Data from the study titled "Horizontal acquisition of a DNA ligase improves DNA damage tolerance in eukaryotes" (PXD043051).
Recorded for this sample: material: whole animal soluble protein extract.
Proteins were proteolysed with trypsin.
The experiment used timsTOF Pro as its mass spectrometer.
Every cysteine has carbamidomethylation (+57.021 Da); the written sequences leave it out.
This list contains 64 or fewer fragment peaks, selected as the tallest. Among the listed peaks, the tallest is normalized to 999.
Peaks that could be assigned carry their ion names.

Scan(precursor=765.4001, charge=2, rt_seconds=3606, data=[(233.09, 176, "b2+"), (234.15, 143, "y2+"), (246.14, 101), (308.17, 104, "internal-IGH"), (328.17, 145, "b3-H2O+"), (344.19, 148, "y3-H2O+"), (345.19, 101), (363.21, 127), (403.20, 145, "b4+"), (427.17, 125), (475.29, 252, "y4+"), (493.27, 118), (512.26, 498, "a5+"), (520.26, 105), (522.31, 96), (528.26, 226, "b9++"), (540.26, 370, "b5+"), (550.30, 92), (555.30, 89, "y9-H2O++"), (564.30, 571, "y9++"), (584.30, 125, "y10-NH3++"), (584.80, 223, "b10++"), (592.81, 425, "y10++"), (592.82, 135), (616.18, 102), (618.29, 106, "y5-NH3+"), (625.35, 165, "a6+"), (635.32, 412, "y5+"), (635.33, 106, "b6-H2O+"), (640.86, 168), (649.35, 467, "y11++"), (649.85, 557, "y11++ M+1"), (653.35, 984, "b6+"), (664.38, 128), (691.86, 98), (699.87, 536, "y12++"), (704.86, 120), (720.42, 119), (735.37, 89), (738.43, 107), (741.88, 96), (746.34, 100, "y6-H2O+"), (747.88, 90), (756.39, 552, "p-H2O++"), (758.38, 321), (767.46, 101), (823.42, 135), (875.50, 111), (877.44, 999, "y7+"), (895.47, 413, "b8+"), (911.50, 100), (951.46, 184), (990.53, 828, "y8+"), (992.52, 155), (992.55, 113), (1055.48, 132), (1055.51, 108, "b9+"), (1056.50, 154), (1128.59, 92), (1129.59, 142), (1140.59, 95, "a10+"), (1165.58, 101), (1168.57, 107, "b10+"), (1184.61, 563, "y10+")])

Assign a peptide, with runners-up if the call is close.
MTIGHLIECLQSK (0.99)

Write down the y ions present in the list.
y2, y4, y5, y7, y8, y9, y10, y11 and y12.

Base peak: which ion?
Assignment for m/z 877.44: y7+, i.e. the last 7 residues (IECLQSK), charge 1+.